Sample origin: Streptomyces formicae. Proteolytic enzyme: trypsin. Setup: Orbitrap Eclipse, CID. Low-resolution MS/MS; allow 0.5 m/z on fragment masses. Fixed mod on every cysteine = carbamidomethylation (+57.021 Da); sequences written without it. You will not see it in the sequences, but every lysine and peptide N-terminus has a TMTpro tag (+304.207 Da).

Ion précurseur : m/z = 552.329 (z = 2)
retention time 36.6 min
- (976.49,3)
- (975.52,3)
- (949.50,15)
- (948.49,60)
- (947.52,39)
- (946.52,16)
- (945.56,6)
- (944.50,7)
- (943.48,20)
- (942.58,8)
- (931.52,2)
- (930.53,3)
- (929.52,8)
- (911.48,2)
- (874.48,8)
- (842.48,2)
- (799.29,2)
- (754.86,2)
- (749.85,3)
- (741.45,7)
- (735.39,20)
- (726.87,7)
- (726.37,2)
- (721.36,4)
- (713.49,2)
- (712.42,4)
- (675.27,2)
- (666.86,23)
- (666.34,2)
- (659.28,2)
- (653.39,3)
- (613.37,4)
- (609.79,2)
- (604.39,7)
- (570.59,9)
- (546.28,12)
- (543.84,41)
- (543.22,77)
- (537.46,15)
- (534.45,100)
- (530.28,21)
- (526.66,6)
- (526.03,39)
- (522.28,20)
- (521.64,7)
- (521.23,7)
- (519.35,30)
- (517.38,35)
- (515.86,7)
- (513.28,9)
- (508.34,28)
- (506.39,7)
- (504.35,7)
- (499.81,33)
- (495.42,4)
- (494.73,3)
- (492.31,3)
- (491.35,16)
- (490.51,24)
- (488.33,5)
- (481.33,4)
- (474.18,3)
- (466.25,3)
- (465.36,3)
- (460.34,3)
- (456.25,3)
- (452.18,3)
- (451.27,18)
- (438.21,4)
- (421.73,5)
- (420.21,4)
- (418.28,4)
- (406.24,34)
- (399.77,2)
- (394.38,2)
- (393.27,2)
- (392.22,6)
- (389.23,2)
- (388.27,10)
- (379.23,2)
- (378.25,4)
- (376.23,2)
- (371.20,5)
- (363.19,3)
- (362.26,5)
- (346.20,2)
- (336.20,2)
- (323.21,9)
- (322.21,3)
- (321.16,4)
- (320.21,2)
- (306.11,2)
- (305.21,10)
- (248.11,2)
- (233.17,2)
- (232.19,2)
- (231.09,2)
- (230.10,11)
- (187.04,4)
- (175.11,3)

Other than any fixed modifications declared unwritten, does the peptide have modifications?
None.

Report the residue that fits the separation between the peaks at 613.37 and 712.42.
The gap comes to 99.05. The residue that fits is valine (V), residue mass 99.07.

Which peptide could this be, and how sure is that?
SVLHTSR
Posterior probability: 99%

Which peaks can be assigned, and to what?
p-H2O++ at 543.22, b6 at 929.52, b3 at 604.39, b4 at 741.45, b1 at 392.22, y6 at 712.42, y5 at 613.37, y1 at 175.11, b6 13C at 930.53, b5 at 842.48, y3-NH3 at 346.20, b1 13C at 393.27

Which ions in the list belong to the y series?
y1, y5 and y6.

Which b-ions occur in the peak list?
b1, b3, b4, b5 and b6.

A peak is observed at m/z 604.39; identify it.
m/z 604.39: b3, the first 3 residues (SVL), charge 1+.